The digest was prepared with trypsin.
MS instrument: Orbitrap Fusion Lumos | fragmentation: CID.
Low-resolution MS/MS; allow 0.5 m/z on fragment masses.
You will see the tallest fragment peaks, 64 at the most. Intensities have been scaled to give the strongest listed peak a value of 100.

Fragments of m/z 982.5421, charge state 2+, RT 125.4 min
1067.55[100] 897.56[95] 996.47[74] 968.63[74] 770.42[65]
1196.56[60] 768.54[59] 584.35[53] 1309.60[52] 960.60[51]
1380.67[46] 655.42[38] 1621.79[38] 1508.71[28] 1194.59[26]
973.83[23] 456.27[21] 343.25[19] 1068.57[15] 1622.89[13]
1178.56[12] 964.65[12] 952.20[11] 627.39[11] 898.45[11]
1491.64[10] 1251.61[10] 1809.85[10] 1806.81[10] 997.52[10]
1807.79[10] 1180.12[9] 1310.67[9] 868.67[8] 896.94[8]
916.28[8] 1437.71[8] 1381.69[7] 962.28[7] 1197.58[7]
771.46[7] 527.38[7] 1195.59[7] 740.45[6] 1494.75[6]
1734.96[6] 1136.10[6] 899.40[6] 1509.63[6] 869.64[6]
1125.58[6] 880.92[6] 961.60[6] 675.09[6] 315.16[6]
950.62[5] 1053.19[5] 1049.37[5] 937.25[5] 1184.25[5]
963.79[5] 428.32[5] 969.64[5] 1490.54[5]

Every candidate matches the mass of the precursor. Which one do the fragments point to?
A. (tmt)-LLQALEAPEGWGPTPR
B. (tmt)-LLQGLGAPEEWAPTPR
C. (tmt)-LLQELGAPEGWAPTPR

Choose A, (tmt)-LLQALEAPEGWGPTPR. Matched b and y ions stand at 21 for A, 7 for B and 8 for C.

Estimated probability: 0.99
Fragment assignments:
315.16 a1
343.25 b1
428.32 a2
456.27 b2
527.38 y5
584.35 b3
627.39 a4
655.42 b4
740.45 a5
768.54 b5
770.42 y7
771.46 y7 isotope
897.56 b6
898.45 b6 isotope
950.62 b7-H2O
968.63 b7
969.64 b7 isotope
973.83 p-H2O^2
996.47 y9
997.52 y9 isotope
1049.37 y10-H2O
1067.55 y10
1068.57 y10 isotope
1178.56 y11-H2O
1194.59 b9
1195.59 b9 isotope
1196.56 y11
1197.58 y11 isotope
1251.61 b10
1309.60 y12
1310.67 y12 isotope
1380.67 y13
1381.69 y13 isotope
1437.71 b11
1491.64 y14-NH3
1494.75 b12
1508.71 y14
1509.63 y14 isotope
1621.79 y15
1622.89 y15 isotope